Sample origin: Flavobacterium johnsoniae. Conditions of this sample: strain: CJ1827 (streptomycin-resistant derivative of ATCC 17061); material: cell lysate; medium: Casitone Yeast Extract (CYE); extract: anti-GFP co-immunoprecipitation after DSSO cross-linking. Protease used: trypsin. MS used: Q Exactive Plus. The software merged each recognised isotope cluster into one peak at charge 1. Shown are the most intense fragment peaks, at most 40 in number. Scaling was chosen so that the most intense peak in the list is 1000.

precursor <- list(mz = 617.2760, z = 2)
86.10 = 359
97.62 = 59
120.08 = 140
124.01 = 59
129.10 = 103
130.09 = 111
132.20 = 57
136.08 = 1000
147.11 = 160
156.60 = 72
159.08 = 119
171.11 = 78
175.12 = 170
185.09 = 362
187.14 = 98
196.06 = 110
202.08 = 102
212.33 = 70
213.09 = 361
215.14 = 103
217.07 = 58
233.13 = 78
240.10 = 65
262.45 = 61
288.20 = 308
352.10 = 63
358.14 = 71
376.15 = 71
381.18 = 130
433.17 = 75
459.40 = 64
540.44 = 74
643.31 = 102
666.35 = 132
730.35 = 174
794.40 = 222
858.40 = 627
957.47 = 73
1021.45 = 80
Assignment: DPYGASYVM[Oxidation]SK (prob. 99%)
Chemical formula: C54H80N12O19S | Theoretical neutral mass: 1232.5383 Da | Mass error: -0.7 ppm | Share of listed intensity explained: 64% | Bonds covered: 7 of 10 | Neutral mass: 1232.537 Da
Matched peaks: 147.11 = y1, 381.18 = y3, 643.31 = y5, 730.35 = y6, 858.40 = y8, 1021.45 = y9, 213.09 = b2, 376.15 = b3, 433.17 = b4, 129.10 = y1-H2O, 130.09 = y1-NH3, 666.35 = y6-CH4SO, 794.40 = y8-CH4SO, 957.47 = y9-CH4SO, 358.14 = b3-H2O, 185.09 = a2, 159.08 = internal AS, 136.08 = imm. Y